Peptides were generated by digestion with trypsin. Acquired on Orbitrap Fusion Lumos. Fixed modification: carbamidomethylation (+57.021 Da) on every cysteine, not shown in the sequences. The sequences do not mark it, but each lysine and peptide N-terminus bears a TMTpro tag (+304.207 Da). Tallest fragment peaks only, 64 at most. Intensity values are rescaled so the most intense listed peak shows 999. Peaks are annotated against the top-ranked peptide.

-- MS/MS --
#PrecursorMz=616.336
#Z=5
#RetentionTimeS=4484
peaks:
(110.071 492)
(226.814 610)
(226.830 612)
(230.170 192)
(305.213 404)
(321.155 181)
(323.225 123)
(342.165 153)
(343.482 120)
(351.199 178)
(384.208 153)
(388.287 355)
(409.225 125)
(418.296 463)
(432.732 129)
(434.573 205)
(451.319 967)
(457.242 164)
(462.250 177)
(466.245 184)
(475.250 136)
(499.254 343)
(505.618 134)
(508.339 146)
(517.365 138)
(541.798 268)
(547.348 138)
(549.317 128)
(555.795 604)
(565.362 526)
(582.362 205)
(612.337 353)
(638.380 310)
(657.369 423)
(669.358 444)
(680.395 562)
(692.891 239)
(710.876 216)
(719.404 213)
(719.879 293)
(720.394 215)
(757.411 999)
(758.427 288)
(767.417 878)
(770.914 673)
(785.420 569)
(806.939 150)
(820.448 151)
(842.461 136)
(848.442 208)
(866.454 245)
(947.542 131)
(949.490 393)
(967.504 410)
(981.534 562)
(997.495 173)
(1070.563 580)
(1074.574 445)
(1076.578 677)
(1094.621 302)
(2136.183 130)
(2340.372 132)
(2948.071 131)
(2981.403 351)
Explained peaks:
y6++: 549.317
y10++: 770.914
y11++: 820.448
b6: 997.495
b6++: 499.254
b7++: 555.795
b8++: 612.337
b9++: 669.358
b10++: 719.879
b10-H2O++: 710.876
tag ion: 305.213
Candidate: RGNDYSILNTVSENLTYKPER
Chance of being right: 90%
Chemical formula: C122[13C]14H219N33[15N]4O43 | Calculated mass: 3076.6439 Da | Share of listed intensity explained: 18% | Bonds covered: 7 of 20 | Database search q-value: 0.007